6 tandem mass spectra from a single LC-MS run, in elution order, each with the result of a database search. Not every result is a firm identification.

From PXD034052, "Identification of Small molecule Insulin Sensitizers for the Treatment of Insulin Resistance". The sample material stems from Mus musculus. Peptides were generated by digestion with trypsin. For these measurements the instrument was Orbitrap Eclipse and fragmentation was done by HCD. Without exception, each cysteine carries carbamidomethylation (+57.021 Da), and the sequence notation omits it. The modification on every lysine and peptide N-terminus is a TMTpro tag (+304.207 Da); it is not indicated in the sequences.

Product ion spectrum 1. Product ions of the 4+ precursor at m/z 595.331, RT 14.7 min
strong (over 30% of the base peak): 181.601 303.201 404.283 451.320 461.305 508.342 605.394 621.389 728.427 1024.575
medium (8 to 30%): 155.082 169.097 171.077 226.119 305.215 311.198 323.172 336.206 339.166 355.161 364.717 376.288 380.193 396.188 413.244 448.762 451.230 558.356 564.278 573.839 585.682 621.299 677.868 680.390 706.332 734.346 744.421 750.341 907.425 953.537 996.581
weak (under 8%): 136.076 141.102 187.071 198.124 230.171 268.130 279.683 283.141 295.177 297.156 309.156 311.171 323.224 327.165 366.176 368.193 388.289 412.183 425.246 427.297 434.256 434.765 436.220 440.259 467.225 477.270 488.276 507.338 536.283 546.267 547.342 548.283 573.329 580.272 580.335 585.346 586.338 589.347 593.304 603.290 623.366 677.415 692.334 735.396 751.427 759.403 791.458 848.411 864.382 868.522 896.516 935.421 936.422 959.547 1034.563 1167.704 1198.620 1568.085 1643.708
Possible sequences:
1) VGPP[Oxidation]GPAGAP[Oxidation]GPAGPAGEPGK 0.70
Assignments: {"internal PA-CO": 141.102, "internal GP": 155.082, "internal PA": 169.097, "internal P[Oxidation]G": 171.077, "internal GE": 187.071, "internal GPA": 226.119, "internal GPP[Oxidation]": 268.130, "internal GPAG": 283.141, "internal PAGA": 297.156, "y_3^2": 303.201, "cleaved tag": 305.215, "internal PAGP": 323.172, "internal P[Oxidation]GPA": 339.166, "internal PAGE": 355.161, "a_1": 376.288, "internal P[Oxidation]GPAG": 396.188, "b_1": 404.283, "internal PP[Oxidation]GPA": 436.220, "internal PAGPAG": 451.230, "y_1": 451.320, "b_2": 461.305, "internal P[Oxidation]GPAGA": 467.225, "y_2": 508.342, "b_3": 558.356, "y_3": 605.394, "y_12^2": 677.868, "b_5": 728.427, "y_5": 791.458, "a_7": 868.522, "b_7": 896.516, "b_8": 953.537, "y_7": 959.547, "a_9": 996.581, "b_9": 1024.575}

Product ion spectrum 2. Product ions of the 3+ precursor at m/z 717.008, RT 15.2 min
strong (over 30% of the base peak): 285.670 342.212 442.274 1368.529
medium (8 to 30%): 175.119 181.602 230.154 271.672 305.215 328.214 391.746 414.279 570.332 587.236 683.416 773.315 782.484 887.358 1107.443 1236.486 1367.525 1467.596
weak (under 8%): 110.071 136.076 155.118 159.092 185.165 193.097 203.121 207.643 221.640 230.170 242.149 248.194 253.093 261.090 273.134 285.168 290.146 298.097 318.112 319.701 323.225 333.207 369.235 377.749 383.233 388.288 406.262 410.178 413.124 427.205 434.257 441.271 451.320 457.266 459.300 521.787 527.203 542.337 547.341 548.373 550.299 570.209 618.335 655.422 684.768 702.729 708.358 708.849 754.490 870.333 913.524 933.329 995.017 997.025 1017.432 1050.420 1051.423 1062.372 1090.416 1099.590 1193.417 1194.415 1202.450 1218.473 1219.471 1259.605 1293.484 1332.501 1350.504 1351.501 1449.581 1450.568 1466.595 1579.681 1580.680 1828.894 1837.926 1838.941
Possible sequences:
1) HQLVMEGYNWCHDR 0.99
Mods: only the fixed ones
Chemical formula: C87[13C]7H138N26[15N]2O26S2
Residues the ladder does not order: none
Assignments: {"immonium H": 110.071, "immonium Y": 136.076, "immonium W": 159.092, "y_1": 175.119, "b_1^2": 221.640, "internal QL": 242.149, "internal HD": 253.093, "internal ME": 261.090, "b_2^2": 285.670, "y_2": 290.146, "internal CH": 298.097, "cleaved tag": 305.215, "internal MEG": 318.112, "b_3-H2O^2": 333.207, "b_3^2": 342.212, "b_4-NH3^2": 383.233, "b_4^2": 391.746, "y_3-NH3": 410.178, "internal CHD": 413.124, "a_1": 414.279, "y_3": 427.205, "b_1": 442.274, "b_5^2": 457.266, "b_6^2": 521.787, "a_2": 542.337, "b_7^2": 550.299, "y_4-NH3": 570.209, "b_2": 570.332, "y_4": 587.236, "a_3": 655.422, "b_3": 683.416, "a_4": 754.490, "y_5": 773.315, "b_4": 782.484, "y_6-NH3": 870.333, "y_6": 887.358, "b_5": 913.524, "y_7": 1050.420, "y_7 13C": 1051.423, "y_8-NH3": 1090.416, "b_7": 1099.590, "y_8": 1107.443, "y_9-H2O": 1218.473, "y_9-H2O 13C": 1219.471, "y_9": 1236.486, "y_10-NH3": 1350.504, "y_10-NH3 13C": 1351.501, "y_10": 1367.525, "y_10 13C": 1368.529, "y_11-NH3": 1449.581, "y_11": 1466.595, "y_11 13C": 1467.596, "y_12": 1579.681}

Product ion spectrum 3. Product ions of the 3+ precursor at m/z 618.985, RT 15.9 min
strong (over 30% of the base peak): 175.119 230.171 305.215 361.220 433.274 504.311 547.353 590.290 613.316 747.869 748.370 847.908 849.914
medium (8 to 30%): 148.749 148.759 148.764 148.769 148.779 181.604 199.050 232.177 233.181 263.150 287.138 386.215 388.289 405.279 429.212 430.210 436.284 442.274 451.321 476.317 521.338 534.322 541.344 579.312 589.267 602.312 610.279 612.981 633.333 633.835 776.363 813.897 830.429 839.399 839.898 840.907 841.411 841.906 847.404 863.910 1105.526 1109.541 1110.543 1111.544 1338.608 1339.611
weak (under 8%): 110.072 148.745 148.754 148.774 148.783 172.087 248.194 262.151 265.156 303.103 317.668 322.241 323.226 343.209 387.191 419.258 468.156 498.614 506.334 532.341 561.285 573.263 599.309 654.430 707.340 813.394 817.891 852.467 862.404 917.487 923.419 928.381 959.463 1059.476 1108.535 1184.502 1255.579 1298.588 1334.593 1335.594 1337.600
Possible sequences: no reliable match

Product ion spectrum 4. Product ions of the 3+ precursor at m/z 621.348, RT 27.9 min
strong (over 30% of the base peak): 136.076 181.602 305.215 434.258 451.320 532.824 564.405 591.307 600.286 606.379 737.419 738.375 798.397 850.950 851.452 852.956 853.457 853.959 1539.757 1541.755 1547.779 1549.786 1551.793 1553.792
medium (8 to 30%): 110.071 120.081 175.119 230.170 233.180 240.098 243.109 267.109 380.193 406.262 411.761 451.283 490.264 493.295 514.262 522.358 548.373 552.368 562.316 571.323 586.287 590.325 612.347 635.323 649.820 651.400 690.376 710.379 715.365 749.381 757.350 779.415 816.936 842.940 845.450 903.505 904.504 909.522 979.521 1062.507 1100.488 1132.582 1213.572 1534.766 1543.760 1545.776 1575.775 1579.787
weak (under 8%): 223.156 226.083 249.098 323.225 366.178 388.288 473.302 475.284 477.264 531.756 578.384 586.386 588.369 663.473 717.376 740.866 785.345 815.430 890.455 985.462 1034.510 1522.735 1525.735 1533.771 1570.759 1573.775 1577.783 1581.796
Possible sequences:
1) TNYDIEHVIK with a sodium ion in place of a proton (+21.982 Da); the site is not settled 0.90
Protein's organism: Mus musculus
Assignments: {"immonium H": 110.071, "immonium Y": 136.076, "cleaved tag": 305.215, "b_1": 406.262, "y_1": 451.320, "y_6^2": 532.824, "y_2": 564.405, "b_7^2": 600.286, "b_8^2": 649.820, "y_3": 663.473, "b_4": 798.397, "a_6": 1034.510, "b_6": 1062.507}

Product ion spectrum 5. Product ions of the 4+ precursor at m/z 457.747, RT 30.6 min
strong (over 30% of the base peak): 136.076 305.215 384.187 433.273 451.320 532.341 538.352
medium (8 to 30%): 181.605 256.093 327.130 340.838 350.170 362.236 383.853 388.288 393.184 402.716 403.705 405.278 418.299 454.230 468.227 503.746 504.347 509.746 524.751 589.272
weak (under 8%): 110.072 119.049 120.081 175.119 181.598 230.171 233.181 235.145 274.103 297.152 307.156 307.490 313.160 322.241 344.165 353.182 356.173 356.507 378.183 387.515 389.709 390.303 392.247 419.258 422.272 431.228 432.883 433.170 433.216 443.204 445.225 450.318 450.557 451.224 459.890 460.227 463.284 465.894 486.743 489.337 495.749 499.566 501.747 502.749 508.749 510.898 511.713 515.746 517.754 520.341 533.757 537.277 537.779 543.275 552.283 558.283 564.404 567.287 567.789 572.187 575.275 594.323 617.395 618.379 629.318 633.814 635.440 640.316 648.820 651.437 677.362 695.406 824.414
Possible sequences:
1) GAVYVSEELSK + a calcium ion in place of two protons (+37.947 Da) (site open) 0.90
Protein's organism: Mus musculus
Assignments: {"immonium Y": 136.076, "cleaved tag": 305.215, "internal YVS": 350.170, "b_1": 362.236, "a_2": 405.278, "b_2": 433.273, "y_1": 451.320, "a_3": 504.347, "y_6-H2O^2": 508.749, "y_6^2": 517.754, "y_2-H2O": 520.341, "b_3": 532.341, "y_2": 538.352, "y_7-H2O^2": 558.283, "y_7^2": 567.287, "y_7^2 13C": 567.789, "y_8^2": 648.820, "y_3": 651.437, "b_4": 695.406}

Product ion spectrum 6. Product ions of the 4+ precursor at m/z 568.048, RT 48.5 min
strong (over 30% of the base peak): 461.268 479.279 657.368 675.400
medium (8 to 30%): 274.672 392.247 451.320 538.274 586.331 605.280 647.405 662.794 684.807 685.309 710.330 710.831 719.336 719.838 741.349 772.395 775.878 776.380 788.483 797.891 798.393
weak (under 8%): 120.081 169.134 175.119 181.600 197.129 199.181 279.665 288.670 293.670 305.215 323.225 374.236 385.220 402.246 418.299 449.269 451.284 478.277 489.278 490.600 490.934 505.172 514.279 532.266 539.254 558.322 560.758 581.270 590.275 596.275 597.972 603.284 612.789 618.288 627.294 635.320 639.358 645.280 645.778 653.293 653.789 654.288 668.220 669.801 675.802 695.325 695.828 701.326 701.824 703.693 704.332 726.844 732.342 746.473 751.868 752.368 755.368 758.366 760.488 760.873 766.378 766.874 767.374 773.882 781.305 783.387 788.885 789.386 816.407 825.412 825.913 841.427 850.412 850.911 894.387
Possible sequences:
1) SSPVIIDASTAIDAPSNLR with a calcium ion in place of two protons (+37.947 Da) (unlocalised) 0.90
Protein's organism: Mus musculus
Assignments: {"internal PV-CO": 169.134, "y_1": 175.119, "internal PV": 197.129, "y_5^2": 293.670, "cleaved tag": 305.215, "y_3-NH3": 385.220, "b_1": 392.247, "y_3": 402.246, "a_2": 451.284, "b_2-H2O": 461.268, "b_2": 479.279, "y_4": 489.278, "y_10-H2O^2": 539.254, "b_3-H2O": 558.322, "y_5": 586.331, "y_12-H2O^2": 618.288, "y_12^2": 627.294, "y_6-H2O": 639.358, "a_4": 647.405, "y_6": 657.368, "b_4": 675.400, "y_13-H2O^2": 675.802, "y_13^2": 684.807, "y_13^2 13C": 685.309, "y_14-H2O^2": 732.342, "y_14^2": 741.349, "a_5": 760.488, "b_5": 788.483, "y_15-H2O^2": 788.885, "y_15-H2O^2 13C": 789.386, "y_15^2": 797.891, "y_15^2 13C": 798.393}